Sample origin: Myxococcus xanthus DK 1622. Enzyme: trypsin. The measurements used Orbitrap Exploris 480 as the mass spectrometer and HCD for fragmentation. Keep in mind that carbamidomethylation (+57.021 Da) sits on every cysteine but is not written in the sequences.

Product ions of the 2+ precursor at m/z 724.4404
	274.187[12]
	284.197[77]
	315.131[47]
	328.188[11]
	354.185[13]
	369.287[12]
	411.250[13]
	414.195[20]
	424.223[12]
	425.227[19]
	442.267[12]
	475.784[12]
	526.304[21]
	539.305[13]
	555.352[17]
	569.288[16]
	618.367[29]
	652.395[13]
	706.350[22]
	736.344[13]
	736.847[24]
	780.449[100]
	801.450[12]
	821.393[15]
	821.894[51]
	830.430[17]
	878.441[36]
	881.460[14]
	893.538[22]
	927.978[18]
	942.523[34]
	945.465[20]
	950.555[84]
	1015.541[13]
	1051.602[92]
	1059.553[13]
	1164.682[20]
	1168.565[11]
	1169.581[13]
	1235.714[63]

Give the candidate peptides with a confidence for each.
IVALTGIGALQHVR
Match probability: 99%

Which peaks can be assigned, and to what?
274.187 (y_2), 411.250 (y_3), 539.305 (y_4), 652.395 (y_5), 780.449 (y_7), 893.538 (y_8), 950.555 (y_9), 475.784 (y_9^2), 1051.602 (y_10), 526.304 (y_10^2), 1164.682 (y_11), 1235.714 (y_12), 618.367 (y_12^2), 284.197 (b_3), 555.352 (b_6)

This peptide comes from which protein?
Alanine--tRNA ligase (alaS, Q1D084), residues 715 to 728.

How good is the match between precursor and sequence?
The error is -0.6 ppm, given a calculated m/z of 724.4408.

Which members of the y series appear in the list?
y2, y3, y4, y5, y7, y8, y9, y10, y11 and y12.

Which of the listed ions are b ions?
b3 and b6.